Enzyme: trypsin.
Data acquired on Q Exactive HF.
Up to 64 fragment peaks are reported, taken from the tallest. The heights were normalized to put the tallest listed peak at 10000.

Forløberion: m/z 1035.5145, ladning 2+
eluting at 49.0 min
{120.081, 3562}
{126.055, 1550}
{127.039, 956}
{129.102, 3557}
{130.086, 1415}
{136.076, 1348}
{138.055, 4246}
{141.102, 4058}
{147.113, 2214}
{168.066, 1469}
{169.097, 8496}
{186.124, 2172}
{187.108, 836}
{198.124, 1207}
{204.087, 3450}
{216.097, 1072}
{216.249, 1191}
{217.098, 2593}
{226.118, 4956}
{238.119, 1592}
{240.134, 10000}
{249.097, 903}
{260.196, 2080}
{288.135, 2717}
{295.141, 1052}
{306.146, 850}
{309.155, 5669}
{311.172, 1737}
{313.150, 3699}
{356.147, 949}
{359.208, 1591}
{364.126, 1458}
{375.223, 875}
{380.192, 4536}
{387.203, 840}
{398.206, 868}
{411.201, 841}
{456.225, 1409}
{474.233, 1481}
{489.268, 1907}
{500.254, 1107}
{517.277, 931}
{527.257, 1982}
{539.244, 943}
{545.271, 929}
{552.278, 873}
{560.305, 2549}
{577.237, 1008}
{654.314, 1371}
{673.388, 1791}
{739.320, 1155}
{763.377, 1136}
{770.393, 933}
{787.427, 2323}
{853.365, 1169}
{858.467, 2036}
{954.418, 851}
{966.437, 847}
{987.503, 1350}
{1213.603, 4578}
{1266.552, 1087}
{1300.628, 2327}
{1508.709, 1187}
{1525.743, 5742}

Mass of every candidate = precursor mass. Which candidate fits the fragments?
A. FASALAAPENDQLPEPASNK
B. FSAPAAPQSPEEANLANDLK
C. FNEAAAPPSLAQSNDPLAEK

FSAPAAPQSPEEANLANDLK, labeled B.

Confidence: secure
Fragment assignments: {"internal APA": 240.13, "y(14)": 1525.74, "y(11)": 1213.60, "internal PQS": 313.15, "imm. F": 120.08, "y(1)-18": 129.10, "b(3)-18": 288.14, "b(2)-18": 217.10, "y(5)": 560.31, "y(12)": 1300.63, "y(7)": 787.43, "y(1)": 147.11, "y(2)": 260.20, "y(8)": 858.47, "b(6)-18": 527.26, "y(4)": 489.27, "y(6)": 673.39, "internal APAA": 311.17, "b(5)": 474.23, "y(1)-17": 130.09, "b(5)-18": 456.23, "y(9)": 987.50, "y(14)-17": 1508.71, "y(14)^2": 763.38, "b(13)-17": 1266.55, "internal PQS-18": 295.14, "internal PEE": 356.15, "internal PQSPE": 539.24, "b(8)": 770.39, "a(6)": 517.28, "b(6)": 545.27, "y(3)": 375.22, "internal PAAPQS": 552.28, "b(3)": 306.15}